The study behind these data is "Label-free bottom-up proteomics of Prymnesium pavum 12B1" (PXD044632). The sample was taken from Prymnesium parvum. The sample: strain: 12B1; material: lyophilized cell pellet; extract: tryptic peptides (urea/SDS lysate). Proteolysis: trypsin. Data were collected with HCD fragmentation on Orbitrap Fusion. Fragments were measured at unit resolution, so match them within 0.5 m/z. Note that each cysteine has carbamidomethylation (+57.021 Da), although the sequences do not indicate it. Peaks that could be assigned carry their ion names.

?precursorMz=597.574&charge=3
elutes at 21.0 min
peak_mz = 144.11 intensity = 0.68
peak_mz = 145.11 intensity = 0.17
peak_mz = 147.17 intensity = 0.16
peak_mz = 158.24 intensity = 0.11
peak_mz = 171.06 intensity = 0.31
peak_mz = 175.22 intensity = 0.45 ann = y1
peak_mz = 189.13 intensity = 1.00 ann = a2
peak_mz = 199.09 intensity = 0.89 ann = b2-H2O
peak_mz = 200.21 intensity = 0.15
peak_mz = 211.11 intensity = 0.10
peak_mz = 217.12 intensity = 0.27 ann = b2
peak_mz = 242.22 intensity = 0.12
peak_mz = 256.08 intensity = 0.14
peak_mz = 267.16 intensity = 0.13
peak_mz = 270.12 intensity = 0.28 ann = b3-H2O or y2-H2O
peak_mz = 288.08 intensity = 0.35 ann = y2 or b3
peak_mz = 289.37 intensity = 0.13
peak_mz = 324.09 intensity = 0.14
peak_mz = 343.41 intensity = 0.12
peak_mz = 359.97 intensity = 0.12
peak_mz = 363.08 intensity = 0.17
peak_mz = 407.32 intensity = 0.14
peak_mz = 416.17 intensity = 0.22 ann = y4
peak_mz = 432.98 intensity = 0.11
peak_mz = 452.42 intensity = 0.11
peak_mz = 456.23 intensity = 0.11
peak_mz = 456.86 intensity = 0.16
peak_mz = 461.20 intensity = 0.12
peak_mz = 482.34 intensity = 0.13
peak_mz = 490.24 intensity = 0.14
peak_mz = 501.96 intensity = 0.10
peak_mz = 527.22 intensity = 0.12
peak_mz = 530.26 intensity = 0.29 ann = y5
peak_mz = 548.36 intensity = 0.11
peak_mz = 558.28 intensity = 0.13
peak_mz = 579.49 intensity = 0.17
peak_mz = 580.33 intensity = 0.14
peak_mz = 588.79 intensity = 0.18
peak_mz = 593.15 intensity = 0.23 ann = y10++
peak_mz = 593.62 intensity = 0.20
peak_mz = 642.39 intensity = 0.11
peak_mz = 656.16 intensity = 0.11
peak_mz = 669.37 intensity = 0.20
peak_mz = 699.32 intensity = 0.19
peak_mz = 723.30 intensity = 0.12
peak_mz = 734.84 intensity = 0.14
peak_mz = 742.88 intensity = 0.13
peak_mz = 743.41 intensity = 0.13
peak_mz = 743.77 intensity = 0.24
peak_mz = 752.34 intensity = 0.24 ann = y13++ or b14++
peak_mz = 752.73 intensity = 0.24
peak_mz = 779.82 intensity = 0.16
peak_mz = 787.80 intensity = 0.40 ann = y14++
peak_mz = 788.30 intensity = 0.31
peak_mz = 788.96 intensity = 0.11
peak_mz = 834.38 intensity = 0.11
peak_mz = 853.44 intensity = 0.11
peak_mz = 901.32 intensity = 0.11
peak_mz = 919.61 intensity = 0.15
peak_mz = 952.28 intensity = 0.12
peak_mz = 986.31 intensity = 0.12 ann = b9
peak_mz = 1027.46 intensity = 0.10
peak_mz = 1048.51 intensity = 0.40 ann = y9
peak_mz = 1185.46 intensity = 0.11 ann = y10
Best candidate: DTACGTHENCDNGALR - high
Elemental formula: C67H107N25O29S2
Monoisotopic mass: 1789.7108 Da
Matched intensity: 40%
Cleavages seen: 7 of 15
Species: Prymnesium parvum
Measured neutral mass: 1789.700 Da
Stretches of unproven order: D1-T2, A3-T6, E8-N9, C10-D11, G13-L15